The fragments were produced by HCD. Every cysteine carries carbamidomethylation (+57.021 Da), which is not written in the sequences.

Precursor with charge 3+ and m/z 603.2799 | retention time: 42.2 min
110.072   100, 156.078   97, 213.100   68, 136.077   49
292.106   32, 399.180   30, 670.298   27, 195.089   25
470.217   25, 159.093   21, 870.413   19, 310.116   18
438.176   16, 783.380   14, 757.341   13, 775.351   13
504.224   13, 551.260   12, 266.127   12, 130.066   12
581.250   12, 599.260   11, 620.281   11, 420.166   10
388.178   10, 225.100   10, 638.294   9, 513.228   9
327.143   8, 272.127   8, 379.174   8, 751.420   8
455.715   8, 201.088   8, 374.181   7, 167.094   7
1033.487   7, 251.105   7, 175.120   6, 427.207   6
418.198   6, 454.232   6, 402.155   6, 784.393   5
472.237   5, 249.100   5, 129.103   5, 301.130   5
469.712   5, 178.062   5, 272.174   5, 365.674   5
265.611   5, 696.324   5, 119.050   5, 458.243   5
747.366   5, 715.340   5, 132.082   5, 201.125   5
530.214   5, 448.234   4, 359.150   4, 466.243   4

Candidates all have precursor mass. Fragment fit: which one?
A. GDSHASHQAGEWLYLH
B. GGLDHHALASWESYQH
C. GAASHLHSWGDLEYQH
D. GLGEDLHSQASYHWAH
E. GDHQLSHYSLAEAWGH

Candidate E: GDHQLSHYSLAEAWGH. Counting the matched b and y ions gives 1 for A, 2 for B, 1 for C, 1 for D and 17 for E.

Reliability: high, 99%
Peak annotations:
- Imm-H, 110.072
- Imm-Y, 136.077
- y1, 156.078
- Imm-W, 159.093
- y2-H2O, 195.089
- int AE, 201.088
- int LS, 201.125
- y2, 213.100
- int SH, 225.100
- int YS, 251.105
- int HQ, 266.127
- int AEA, 272.127
- b3-H2O, 292.106
- int HY, 301.130
- b3, 310.116
- b7-H2O++, 379.174
- b7++, 388.178
- y3, 399.180
- b4-H2O, 420.166
- b4, 438.176
- int HQLS, 466.243
- b8++, 469.712
- y4, 470.217
- b9-H2O++, 504.224
- b9++, 513.228
- b5, 551.260
- y5-H2O, 581.250
- y5, 599.260
- b6-H2O, 620.281
- b6, 638.294
- y6, 670.298
- b13-H2O++, 696.324
- b7-H2O, 757.341
- b7, 775.351
- y7, 783.380
- y8, 870.413
- y9, 1033.487